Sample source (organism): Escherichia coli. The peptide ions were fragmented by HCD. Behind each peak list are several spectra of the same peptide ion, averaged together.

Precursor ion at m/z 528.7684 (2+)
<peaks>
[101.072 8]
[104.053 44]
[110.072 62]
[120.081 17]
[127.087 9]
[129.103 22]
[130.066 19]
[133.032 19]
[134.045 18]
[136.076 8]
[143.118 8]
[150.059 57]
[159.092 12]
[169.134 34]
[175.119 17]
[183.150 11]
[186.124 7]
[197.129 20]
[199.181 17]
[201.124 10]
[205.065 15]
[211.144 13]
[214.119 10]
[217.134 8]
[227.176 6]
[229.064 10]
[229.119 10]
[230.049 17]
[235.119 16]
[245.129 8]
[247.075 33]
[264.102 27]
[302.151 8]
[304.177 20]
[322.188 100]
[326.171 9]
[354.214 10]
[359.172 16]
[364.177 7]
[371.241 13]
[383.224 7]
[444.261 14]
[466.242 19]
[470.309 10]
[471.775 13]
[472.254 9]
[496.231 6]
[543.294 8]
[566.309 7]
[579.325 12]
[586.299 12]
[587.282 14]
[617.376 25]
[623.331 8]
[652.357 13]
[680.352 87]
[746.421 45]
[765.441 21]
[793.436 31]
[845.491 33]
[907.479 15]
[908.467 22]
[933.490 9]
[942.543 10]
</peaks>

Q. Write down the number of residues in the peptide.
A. Residue count: 10.

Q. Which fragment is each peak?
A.
150.059  y1 +M
264.102  y2 +N
322.188  b3 +ALH
566.309  b5 +PF
623.331  b6 +G
680.352  b7 +G
793.436  b8 +I
907.479  b9 +N
247.075  y2-NH3
359.172  y3-H2O
304.177  b3-H2O
652.357  a7
765.441  a8
217.134  internal-PF-CO
235.119  internal-HP
245.129  internal-PF
302.151  internal-PFG
472.254  internal-PFGGI
586.299  internal-PFGGIN
104.053  Imm-M
110.072  Imm-H
120.081  Imm-F

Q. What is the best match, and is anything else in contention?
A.
#1 ALHPFGGINM: 0.99

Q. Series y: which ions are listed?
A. y1 and y2.